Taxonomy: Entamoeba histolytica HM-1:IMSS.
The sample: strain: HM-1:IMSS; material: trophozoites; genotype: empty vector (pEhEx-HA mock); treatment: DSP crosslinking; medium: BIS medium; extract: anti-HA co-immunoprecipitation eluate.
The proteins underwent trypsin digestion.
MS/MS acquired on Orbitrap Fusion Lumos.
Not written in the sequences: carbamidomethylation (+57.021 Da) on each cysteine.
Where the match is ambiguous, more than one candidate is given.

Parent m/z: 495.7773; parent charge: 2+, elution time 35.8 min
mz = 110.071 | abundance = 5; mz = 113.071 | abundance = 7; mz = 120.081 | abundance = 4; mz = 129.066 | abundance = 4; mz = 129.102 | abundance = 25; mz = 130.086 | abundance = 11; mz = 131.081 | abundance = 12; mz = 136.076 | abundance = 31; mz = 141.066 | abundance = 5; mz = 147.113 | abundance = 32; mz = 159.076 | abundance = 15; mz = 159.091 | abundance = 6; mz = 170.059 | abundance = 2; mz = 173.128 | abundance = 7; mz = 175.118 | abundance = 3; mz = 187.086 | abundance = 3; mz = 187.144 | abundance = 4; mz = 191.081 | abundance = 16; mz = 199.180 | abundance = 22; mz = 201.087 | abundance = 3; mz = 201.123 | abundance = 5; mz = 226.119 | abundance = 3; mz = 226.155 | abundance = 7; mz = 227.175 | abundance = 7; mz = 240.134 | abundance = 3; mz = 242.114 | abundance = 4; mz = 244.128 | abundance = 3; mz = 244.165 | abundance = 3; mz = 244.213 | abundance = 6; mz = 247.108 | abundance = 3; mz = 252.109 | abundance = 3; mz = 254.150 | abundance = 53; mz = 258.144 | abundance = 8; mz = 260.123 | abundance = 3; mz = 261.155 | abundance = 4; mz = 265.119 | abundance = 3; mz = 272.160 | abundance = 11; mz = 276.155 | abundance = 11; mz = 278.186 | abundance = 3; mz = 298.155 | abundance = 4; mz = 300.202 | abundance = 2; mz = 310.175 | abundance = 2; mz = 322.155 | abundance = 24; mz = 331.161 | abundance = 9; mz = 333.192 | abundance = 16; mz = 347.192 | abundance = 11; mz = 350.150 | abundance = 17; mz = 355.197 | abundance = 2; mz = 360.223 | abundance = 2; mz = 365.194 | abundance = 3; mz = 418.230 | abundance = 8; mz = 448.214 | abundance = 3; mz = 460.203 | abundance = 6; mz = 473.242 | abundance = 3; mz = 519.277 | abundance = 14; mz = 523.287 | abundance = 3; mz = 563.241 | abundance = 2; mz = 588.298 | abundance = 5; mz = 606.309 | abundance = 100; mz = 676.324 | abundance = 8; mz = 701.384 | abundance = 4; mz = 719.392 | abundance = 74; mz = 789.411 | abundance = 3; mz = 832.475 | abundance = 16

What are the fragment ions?
y1 +K: 147.113
y2 +E: 276.155
y3 +A: 347.192
y4 +A: 418.230
y5 +T: 519.277
y6 +S: 606.309
y7 +I: 719.392
y8 +I: 832.475
b2 +GT: 159.076
b3 +I: 272.160
y1-H2O: 129.102
y1-NH3: 130.086
y2-H2O: 258.144
y6-H2O: 588.298
y7-H2O: 701.384
b2-H2O: 141.066
b3-H2O: 254.150
a2: 131.081
a3: 244.165
IS-CO internal: 173.128
II-CO internal: 199.180
AE internal: 201.087
IS internal: 201.123
TAA-H2O internal: 226.119
II internal: 227.175
STA-H2O internal: 242.114
TAA internal: 244.128
STA internal: 260.123
STAA internal: 331.161

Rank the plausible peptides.
GTIISTAAEK - 99%